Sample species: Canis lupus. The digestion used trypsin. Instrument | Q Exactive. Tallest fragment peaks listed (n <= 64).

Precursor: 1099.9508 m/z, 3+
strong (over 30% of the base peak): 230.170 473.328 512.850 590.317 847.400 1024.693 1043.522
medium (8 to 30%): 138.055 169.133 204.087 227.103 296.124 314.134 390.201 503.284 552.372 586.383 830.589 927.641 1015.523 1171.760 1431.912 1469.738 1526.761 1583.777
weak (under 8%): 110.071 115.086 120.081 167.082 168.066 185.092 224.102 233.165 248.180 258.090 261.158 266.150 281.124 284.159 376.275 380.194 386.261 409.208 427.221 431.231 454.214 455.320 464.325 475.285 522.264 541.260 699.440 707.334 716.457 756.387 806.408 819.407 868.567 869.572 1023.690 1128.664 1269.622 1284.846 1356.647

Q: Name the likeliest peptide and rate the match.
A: (tmt)-C(cam)ISPC(cam)PVPESLGGPSVFIFPPK(tmt)PK(tmt)
How sure: 99%

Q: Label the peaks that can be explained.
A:
mz,ion
1024.69,y5
1043.52,b7
512.85,y5^2
473.33,y2
847.40,b5
590.32,b3
230.17,intact tag
1171.76,y6
927.64,y4
1015.52,a7
586.38,y6^2
503.28,b2
552.37,PPK(tmt) internal
390.20,b1
1431.91,y8
314.13,PES internal
1583.78,b13
227.10,PE internal
1469.74,b11
830.59,y3
1526.76,b12
296.12,PES-18 internal
1284.85,y7
376.28,y1
464.33,y4^2
1269.62,b9
167.08,SP-18 internal
120.08,imm(F)
266.15,PSV-18 internal
258.09,PC(cam) internal
1356.65,b10
819.41,a5
699.44,FPPK(tmt) internal
455.32,y2-18
284.16,PSV internal
427.22,PESL internal
541.26,PESLGG internal
431.23,PSVF internal
185.09,SP internal
233.17,FI-28 internal
716.46,y8^2
475.29,a2
261.16,FI internal
454.21,PC(cam)PV internal

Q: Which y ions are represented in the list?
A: y1, y2, y3, y4, y5, y6, y7 and y8.